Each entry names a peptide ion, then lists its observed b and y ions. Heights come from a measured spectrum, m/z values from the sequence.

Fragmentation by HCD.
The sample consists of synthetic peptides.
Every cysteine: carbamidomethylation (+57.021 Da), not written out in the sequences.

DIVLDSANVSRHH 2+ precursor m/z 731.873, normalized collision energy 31
328.187(1000) (b3), 229.118(947) (b2), 1022.476(737) (y9), 156.077(684) (y1), 617.818(526) (y11^2+), 1135.560(526) (y10)
907.449(500) (y8), 568.284(395) (y10^2+), 1307.670(342) (b12), 536.269(290) (y4), 749.380(290) (y6), 454.228(237) (y8^2+)
820.417(211) (y7), 674.360(158) (y12^2+), 511.742(132) (y9^2+), 635.337(132) (y5), 1170.611(132) (b11), 1234.629(132) (y11)
441.271(105) (b4), 293.136(79) (y2), 449.237(79) (y3), 654.339(79) (b12^2+), 556.298(53) (b5), 643.330(53) (b6)
714.367(53) (b7), 927.478(53) (b9), 828.410(26) (b8)

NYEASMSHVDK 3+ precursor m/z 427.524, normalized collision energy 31
585.299(1000) (y5), 402.189(550) (y7^2+), 803.372(460) (y7), 437.708(430) (y8^2+), 716.340(420) (y6), 262.140(390) (y2)
361.208(360) (y3), 498.267(330) (y4), 147.113(320) (y1), 358.673(250) (y6^2+), 874.409(230) (y8), 278.114(120) (b2)
293.153(120) (y5^2+), 249.637(70) (y4^2+), 407.156(50) (b3), 502.229(20) (y9^2+), 583.761(20) (y10^2+), 1003.451(20) (y9)

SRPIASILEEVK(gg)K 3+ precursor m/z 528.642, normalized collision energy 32
725.430(1000) (b7), 612.346(790) (b6), 746.404(520) (y5), 389.251(270) (y2), 617.362(270) (y4), 859.488(260) (y6)
488.319(210) (y3), 838.515(180) (b8), 525.314(140) (b5), 147.113(100) (y1), 306.677(70) (b6^2+), 454.277(60) (b4)
967.557(50) (b9), 363.219(40) (b7^2+), 419.761(40) (b8^2+), 430.248(40) (y6^2+), 1096.600(40) (b10), 244.140(30) (b2)
1195.668(30) (b11), 484.282(20) (b9^2+), 1059.604(20) (y8), 263.161(10) (b5^2+), 972.572(10) (y7)

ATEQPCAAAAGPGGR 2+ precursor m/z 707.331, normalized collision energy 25
984.468(1000) (y11), 492.738(410) (y11^2+), 430.193(220) (b4), 443.236(160) (y5), 585.310(140) (y7), 656.347(120) (y8)
514.273(110) (y6), 556.767(80) (y12^2+), 386.215(60) (y4), 727.385(60) (y9), 173.092(50) (b2), 302.135(50) (b3)
887.415(50) (y10), 621.288(40) (y13^2+), 829.351(40) (b8), 971.425(40) (b10), 758.314(30) (b7), 900.388(30) (b9)
1112.527(30) (y12), 671.812(20) (y14^2+), 687.277(20) (b6), 527.246(10) (b5), 1028.447(10) (b11), 1241.569(10) (y13)

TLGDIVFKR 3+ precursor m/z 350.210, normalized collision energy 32
549.351(1000) (y4), 450.282(930) (y3), 175.119(430) (y1), 662.435(250) (y5), 834.483(180) (y7), 303.214(160) (y2)
417.745(100) (y7^2+), 331.721(70) (y5^2+), 777.462(70) (y6), 275.179(60) (y4^2+), 215.139(50) (b2), 387.187(30) (b4)
389.235(30) (y6^2+), 225.645(10) (y3^2+)

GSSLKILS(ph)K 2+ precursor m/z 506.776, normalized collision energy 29
586.356(1000) (b6), 145.061(890) (b2), 699.440(560) (b7), 147.113(450) (y1), 232.093(360) (b3), 345.177(360) (b4)
473.272(300) (b5), 668.374(80) (y5), 314.111(60) (y2)

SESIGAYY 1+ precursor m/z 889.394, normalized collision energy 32
304.114(1000) (b3), 345.145(866) (y2), 217.082(687) (b2), 474.219(194) (b5), 545.257(134) (b6), 182.081(75) (y1)

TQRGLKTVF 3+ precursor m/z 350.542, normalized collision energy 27
166.086(1000) (y1), 474.785(470) (y8^2+), 393.235(370) (b7^2+), 684.415(310) (b6), 442.769(160) (b8^2+), 342.711(150) (b6^2+)
556.320(150) (b5), 410.756(140) (y7^2+), 265.155(70) (y2), 494.297(50) (y4), 785.463(50) (b7), 230.114(30) (b2)
386.215(30) (b3), 193.611(10) (b3^2+)